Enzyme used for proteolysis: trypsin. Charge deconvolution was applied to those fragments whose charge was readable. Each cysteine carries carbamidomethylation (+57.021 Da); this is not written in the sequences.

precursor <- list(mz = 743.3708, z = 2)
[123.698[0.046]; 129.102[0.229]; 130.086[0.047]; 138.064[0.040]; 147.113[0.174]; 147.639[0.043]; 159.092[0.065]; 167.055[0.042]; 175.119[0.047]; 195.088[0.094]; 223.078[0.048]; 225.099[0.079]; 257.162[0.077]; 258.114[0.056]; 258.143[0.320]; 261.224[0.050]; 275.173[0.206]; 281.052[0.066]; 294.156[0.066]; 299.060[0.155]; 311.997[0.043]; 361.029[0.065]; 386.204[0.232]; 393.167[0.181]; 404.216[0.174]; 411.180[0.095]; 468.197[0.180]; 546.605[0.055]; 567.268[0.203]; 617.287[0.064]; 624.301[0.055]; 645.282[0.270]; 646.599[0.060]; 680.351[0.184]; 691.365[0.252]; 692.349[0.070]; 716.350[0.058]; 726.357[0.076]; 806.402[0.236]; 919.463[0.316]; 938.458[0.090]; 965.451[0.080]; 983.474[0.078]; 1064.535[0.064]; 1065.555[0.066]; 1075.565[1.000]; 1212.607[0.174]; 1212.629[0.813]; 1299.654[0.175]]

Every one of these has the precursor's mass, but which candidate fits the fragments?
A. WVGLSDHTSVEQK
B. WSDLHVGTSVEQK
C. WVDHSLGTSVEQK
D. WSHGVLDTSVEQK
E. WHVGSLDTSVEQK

Result: D, WSHGVLDTSVEQK. Number of matched b and y ions: 6 for A, 7 for B, 6 for C, 14 for D and 10 for E.

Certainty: 99%
Identified fragments: 147.11 -> y1+ | 275.17 -> y2+ | 404.22 -> y3+ | 691.37 -> y6+ | 806.40 -> y7+ | 919.46 -> y8+ | 1075.57 -> y10+ | 1212.63 -> y11+ | 1299.65 -> y12+ | 411.18 -> b3+ | 468.20 -> b4+ | 567.27 -> b5+ | 680.35 -> b6+ | 983.47 -> b9+ | 129.10 -> y1-H2O+ | 130.09 -> y1-NH3+ | 257.16 -> y2-H2O+ | 258.14 -> y2-NH3+ | 386.20 -> y3-H2O+ | 393.17 -> b3-H2O+ | 965.45 -> b9-H2O+ | 1064.54 -> b10-H2O+ | 195.09 -> int HG | 225.10 -> int SH | 294.16 -> int HGV | 159.09 -> immonium W